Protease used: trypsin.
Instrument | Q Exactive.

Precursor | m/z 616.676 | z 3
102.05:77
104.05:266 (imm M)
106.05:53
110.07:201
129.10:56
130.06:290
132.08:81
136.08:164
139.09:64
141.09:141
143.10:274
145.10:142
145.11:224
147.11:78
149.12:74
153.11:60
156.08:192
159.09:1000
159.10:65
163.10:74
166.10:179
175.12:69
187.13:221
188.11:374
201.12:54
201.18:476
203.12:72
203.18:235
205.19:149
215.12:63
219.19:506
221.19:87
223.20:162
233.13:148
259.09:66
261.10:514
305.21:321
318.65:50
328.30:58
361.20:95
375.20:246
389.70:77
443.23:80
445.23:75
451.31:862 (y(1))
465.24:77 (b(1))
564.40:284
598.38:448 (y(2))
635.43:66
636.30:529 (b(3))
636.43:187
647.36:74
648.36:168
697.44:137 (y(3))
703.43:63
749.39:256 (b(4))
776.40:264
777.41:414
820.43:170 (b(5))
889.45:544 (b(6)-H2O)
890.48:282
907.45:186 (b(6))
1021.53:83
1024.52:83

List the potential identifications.
[iTRAQ8plex]-C[Carbamidomethyl]GNIASIMVFK[iTRAQ8plex]
Estimated confidence: 0.90